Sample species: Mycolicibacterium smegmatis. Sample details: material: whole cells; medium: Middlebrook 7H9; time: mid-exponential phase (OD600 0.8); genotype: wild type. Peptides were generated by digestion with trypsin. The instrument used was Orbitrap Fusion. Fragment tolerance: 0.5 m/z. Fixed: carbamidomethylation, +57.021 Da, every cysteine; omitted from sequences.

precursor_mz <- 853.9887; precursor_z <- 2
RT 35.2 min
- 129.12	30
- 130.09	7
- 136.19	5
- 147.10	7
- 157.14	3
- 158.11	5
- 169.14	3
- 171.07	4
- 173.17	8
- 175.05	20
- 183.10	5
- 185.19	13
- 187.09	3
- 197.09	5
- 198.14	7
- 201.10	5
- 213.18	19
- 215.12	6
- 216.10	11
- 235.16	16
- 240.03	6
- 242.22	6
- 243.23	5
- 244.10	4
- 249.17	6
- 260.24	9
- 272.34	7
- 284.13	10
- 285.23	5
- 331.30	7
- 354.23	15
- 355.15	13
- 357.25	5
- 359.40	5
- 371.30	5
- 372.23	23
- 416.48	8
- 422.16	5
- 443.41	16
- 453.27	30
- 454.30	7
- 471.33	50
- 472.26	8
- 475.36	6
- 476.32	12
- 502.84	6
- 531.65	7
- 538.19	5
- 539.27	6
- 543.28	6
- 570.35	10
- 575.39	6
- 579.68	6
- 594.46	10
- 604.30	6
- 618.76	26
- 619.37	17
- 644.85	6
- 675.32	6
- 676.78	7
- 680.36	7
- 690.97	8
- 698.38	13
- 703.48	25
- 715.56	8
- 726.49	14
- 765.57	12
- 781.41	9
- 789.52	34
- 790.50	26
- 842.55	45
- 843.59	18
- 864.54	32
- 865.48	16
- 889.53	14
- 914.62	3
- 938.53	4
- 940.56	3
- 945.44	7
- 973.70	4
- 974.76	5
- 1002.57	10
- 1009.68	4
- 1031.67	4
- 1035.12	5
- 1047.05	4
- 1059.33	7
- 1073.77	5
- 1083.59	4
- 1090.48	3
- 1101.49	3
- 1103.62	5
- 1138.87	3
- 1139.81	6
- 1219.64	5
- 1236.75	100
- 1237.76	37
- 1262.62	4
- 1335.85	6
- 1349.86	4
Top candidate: VGSKVPHLADVKPFGR
Probability: 99%
Chemical formula: C78H127N23O20 | Calculated monoisotopic mass: 1705.9628 Da | Mass error: +0.0 ppm | Bonds covered: 8 of 15 | Species: Mycolicibacterium smegmatis
Interpreted peaks: 175.05 is y1, 476.32 is y4, 604.30 is y5, 703.48 is y6, 1002.57 is y9, 1139.81 is y10, 570.35 is y10(2+), 1236.75 is y11, 618.76 is y11(2+), 1335.85 is y12, 372.23 is b4, 471.33 is b5, 1103.62 is b11, 158.11 is y1-17, 215.12 is y2-17, 354.23 is b4-18, 453.27 is b5-18, 129.12 is a2, 216.10 is a3, 443.41 is a5, 889.53 is y8 or b9, 472.26 is b5+i, 1237.76 is y11+i